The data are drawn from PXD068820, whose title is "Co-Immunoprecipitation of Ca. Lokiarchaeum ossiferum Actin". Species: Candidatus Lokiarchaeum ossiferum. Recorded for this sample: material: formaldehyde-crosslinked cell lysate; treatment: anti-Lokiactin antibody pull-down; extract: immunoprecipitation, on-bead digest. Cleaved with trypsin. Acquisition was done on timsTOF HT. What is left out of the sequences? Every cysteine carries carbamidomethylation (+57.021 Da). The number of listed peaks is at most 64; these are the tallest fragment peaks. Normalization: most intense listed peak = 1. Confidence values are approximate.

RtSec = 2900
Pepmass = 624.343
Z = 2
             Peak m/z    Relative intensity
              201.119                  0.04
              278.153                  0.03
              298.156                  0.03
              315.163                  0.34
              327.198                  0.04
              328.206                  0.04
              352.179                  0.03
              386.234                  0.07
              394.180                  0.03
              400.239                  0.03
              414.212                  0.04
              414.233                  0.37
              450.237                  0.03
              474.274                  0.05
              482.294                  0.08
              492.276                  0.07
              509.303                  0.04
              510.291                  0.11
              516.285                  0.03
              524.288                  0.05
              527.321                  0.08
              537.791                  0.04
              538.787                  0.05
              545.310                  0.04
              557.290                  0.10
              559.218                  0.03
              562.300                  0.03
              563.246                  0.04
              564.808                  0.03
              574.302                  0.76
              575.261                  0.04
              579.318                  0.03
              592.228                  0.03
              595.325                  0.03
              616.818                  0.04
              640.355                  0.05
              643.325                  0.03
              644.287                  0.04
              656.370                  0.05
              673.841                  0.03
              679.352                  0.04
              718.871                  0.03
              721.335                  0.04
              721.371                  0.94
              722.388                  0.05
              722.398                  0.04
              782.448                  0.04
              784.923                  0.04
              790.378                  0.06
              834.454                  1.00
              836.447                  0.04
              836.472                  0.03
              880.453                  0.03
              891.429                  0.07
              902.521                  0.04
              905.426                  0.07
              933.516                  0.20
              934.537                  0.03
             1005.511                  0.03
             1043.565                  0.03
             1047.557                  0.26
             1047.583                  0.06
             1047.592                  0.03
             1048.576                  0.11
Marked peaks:
278.153,y(2) +MK
574.302,y(5) +PAQ
721.371,y(6) +F
834.454,y(7) +I
933.516,y(8) +V
1047.557,y(9) +N
524.288,y(9)²⁺
201.119,b(2) +SI
315.163,b(3) +N
414.233,b(4) +V
527.321,b(5) +I
509.303,b(5)-H2O
510.291,b(5)-NH3
656.370,b(6)-H2O
474.274,NVIF internal
Peptide: SINVIFPAQMK - very high
Modifications: none
Bond coverage: 6 of 10
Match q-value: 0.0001
Protein: Ribonuclease FAU-1 (NEF87_004668, A0ABY6HXX9)